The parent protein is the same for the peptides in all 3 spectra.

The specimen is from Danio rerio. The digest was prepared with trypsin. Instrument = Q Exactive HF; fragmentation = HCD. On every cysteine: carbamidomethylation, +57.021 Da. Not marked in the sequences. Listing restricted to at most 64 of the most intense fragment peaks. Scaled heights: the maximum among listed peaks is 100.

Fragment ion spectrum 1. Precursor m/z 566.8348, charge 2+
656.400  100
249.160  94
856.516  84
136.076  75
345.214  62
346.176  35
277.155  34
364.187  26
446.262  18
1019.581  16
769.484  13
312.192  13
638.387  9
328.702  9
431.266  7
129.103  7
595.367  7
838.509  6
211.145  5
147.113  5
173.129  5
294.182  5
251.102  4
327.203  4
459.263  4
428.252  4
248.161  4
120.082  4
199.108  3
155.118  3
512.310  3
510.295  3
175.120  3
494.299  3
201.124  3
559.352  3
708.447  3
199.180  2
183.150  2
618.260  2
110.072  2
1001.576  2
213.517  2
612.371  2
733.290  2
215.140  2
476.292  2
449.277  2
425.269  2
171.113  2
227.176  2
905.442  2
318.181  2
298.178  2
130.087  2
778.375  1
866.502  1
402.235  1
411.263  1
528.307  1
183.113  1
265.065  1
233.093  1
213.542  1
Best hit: LYSLPLTPTK
ID confidence: 99%
Identified fragments:
656.400  100 y6
249.160  94 a2
856.516  84 y8
136.076  75 imm(Y)
345.214  62 y3
346.176  35 b3-H2O
277.155  34 b2
364.187  26 b3
446.262  18 y4
1019.581  16 y9
769.484  13 y7
312.192  13 int(PLT)
638.387  9 y6-H2O
328.702  9 y6^2
431.266  7 unknown
129.103  7 y1-H2O
595.367  7 unknown
838.509  6 y8-H2O
211.145  5 int(LP)
147.113  5 y1
173.129  5 int(SL-CO)
294.182  5 int(PLT-H2O)
251.102  4 int(YS)
327.203  4 y3-H2O
459.263  4 b4-H2O
428.252  4 y4-H2O
248.161  4 y2
120.082  4 unknown
199.108  3 int(TP)
155.118  3 unknown
512.310  3 unknown
510.295  3 y9^2
175.120  3 unknown
494.299  3 unknown
201.124  3 int(SL)
559.352  3 y5
708.447  3 unknown
199.180  2 unknown
183.150  2 int(LP-CO)
618.260  2 unknown
110.072  2 unknown
1001.576  2 y9-H2O
213.517  2 unknown
612.371  2 unknown
733.290  2 unknown
215.140  2 int(LT)
476.292  2 unknown
449.277  2 unknown
425.269  2 unknown
171.113  2 int(TP-CO)
227.176  2 unknown
905.442  2 unknown
318.181  2 unknown
298.178  2 int(SLP)
130.087  2 y1-NH3
778.375  1 unknown
866.502  1 unknown
402.235  1 unknown
411.263  1 int(SLPL)
528.307  1 unknown
183.113  1 int(SL-H2O)
265.065  1 unknown
233.093  1 int(YS-H2O)
213.542  1 unknown

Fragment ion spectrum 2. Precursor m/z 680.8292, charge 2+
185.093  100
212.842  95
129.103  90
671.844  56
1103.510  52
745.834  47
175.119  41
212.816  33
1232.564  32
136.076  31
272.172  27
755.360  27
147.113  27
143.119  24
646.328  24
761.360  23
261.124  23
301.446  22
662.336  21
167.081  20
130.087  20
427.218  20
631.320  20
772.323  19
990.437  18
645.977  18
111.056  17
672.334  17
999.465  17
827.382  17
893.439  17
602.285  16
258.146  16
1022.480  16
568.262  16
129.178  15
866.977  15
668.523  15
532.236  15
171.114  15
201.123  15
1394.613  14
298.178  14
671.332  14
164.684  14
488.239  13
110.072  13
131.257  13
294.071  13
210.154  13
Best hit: KELNDDGEWVR
ID confidence: 99%
Identified fragments:
185.093  100 unknown
212.842  95 unknown
129.103  90 unknown
671.844  56 unknown
1103.510  52 y9
745.834  47 unknown
175.119  41 y1
212.816  33 unknown
1232.564  32 y10
136.076  31 unknown
272.172  27 unknown
755.360  27 unknown
147.113  27 unknown
143.119  24 unknown
646.328  24 y5
761.360  23 y6
261.124  23 unknown
301.446  22 unknown
662.336  21 unknown
167.081  20 unknown
130.087  20 unknown
427.218  20 unknown
631.320  20 unknown
772.323  19 unknown
990.437  18 y8
645.977  18 unknown
111.056  17 unknown
672.334  17 unknown
999.465  17 unknown
827.382  17 unknown
893.439  17 unknown
602.285  16 unknown
258.146  16 b2
1022.480  16 unknown
568.262  16 unknown
129.178  15 unknown
866.977  15 unknown
668.523  15 unknown
532.236  15 unknown
171.114  15 unknown
201.123  15 unknown
1394.613  14 unknown
298.178  14 unknown
671.332  14 unknown
164.684  14 unknown
488.239  13 unknown
110.072  13 unknown
131.257  13 unknown
294.071  13 unknown
210.154  13 unknown

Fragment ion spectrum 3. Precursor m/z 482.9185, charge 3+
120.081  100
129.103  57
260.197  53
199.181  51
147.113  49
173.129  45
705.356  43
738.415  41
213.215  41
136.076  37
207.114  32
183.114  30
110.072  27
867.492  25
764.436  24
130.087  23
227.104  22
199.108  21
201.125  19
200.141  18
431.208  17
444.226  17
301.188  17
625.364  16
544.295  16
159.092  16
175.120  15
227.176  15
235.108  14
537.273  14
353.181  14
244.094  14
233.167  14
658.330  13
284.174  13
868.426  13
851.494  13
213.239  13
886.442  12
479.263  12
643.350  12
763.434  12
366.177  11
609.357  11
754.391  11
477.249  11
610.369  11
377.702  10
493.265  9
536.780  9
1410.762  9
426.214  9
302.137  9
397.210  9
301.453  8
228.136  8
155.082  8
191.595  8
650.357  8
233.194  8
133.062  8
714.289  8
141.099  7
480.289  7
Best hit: QVFSVDQVIM(+15.99)HK
ID confidence: 99%
Identified fragments:
120.081  100 imm(F)
129.103  57 y1-H2O
260.197  53 unknown
199.181  51 unknown
147.113  49 y1
173.129  45 unknown
705.356  43 unknown
738.415  41 unknown
213.215  41 unknown
136.076  37 unknown
207.114  32 unknown
183.114  30 unknown
110.072  27 imm(H)
867.492  25 unknown
764.436  24 unknown
130.087  23 y1-NH3
227.104  22 unknown
199.108  21 unknown
201.125  19 unknown
200.141  18 a2
431.208  17 y3
444.226  17 b4-H2O
301.188  17 unknown
625.364  16 unknown
544.295  16 y4
159.092  16 unknown
175.120  15 unknown
227.176  15 unknown
235.108  14 unknown
537.273  14 unknown
353.181  14 unknown
244.094  14 unknown
233.167  14 unknown
658.330  13 b6-H2O
284.174  13 y2
868.426  13 y7-H2O
851.494  13 unknown
213.239  13 unknown
886.442  12 y7
479.263  12 unknown
643.350  12 y5
763.434  12 unknown
366.177  11 unknown
609.357  11 unknown
754.391  11 y6-NH3
477.249  11 prec-NH3^3
610.369  11 unknown
377.702  10 y6-NH3^2
493.265  9 y8^2
536.780  9 y9^2
1410.762  9 unknown
426.214  9 unknown
302.137  9 int(SVD)
397.210  9 unknown
301.453  8 unknown
228.136  8 b2
155.082  8 unknown
191.595  8 unknown
650.357  8 unknown
233.194  8 unknown
133.062  8 unknown
714.289  8 unknown
141.099  7 unknown
480.289  7 unknown

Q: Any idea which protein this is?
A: Enteropeptidase (tmprss15, A0AB32TAA8).

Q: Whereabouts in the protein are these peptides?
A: KELNDDGEWVR (348-358), LYSLPLTPTK (399-408), QVFSVDQVIMHK (853-864).

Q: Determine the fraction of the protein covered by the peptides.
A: Coverage: 33 of 1025 residues, 3%.